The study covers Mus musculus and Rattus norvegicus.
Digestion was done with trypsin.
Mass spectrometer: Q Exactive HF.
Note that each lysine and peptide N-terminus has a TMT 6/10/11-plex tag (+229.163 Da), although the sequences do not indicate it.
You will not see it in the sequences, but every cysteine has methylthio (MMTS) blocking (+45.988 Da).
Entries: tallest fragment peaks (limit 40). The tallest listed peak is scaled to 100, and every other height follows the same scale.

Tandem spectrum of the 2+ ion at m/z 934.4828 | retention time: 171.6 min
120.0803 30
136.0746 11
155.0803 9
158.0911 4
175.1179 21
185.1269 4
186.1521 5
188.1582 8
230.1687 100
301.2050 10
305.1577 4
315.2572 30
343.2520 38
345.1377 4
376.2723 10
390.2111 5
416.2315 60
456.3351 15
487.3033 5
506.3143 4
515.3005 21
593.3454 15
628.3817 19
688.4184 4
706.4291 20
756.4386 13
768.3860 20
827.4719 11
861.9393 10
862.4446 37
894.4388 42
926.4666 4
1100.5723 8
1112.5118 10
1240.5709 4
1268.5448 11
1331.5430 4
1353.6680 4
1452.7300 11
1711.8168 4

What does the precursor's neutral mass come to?
Subtract 1.00728 from the m/z and multiply the result by 2: 1866.951 Da.

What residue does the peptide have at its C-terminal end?
R (arginine).

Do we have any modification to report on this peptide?
No.

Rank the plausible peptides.
ADVIQATGDAICIFR
Match confidence: high
Runners-up: nothing close

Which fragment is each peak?
  175.1179 y1 +R
  768.3860 y6
  1112.5118 y10
  1240.5709 y11 +Q
  1353.6680 y12 +I
  1452.7300 y13 +V
  301.2050 b1 +A
  416.2315 b2 +D
  515.3005 b3 +V
  628.3817 b4 +I
  756.4386 b5 +Q
  827.4719 b6 +A
  1100.5723 b9 +TGD
  158.0911 y1-NH3
  305.1577 y2-NH3
  487.3033 a3
  345.1377 int. ATGD
  120.0803 imm(F)
  230.1687 cleaved tag

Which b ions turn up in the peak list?
b1, b2, b3, b4, b5, b6 and b9.

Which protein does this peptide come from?
FACT complex subunit SSRP1 (Ssrp1, Q08943, Mus musculus), residues 189 to 203; number of other genes with the same peptide: 1.

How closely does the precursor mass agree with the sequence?
m/z calculated: 934.4840. Resulting error: -1.3 ppm.